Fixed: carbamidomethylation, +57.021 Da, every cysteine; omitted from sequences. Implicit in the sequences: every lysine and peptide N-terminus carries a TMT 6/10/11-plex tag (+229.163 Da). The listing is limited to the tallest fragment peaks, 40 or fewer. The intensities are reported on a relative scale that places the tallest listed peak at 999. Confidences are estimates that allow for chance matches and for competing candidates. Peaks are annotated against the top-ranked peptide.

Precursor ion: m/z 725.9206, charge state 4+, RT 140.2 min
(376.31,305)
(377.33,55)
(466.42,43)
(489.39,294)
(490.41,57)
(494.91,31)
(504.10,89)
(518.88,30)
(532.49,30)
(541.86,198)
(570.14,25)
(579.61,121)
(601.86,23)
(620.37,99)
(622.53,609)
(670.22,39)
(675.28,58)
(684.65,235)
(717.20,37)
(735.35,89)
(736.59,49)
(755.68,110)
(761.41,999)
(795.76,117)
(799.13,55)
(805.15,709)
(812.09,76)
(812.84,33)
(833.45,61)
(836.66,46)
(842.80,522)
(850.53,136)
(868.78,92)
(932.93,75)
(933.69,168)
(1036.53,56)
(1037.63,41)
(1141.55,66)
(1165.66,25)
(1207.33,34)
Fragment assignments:
376.31 y1 +K
489.39 y2 +L
620.37 y3 +M
735.35 y4 +D
850.53 y5 +D
1036.53 y6 +W
518.88 y6++
1165.66 y7 +E
601.86 b6++
755.68 b9++ +HGI
504.10 b9+++
812.09 b10++ +I
541.86 b10+++
868.78 b11++ +L
579.61 b11+++
622.53 b12+++ +E
684.65 b13+++ +W
761.41 b15+++ +DD
805.15 b16+++ +M
842.80 b17+++ +L
833.45 y5-NH3
377.33 y1 M+1
490.41 y2 M+1
1037.63 y6 M+1
Proposed sequence: LKYPIEHGIILEWDDMLK
ID confidence: secure
Modifications: only the fixed ones | Molecular formula: C128[13C]12H221N26[15N]3O34S | Theoretical neutral mass: 2899.6490 Da | Mass error: +1.5 ppm | Bond coverage: 10 of 17 | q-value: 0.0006 | From protein: Actin 2 (PAPYR_5869, A0ABQ8UGT6) | Residues: 154-171 | Protein's organism: Paratrimastix pyriformis

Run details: Sample source (organism): Paratrimastix pyriformis. Sample conditions: material: cells; tmt channels: differential centrifugation subcellular fractions (LOPIT). Protein cleavage by trypsin. Instrument and fragmentation method: Orbitrap Fusion, CID. Fragment m/z values are accurate only to about 0.5.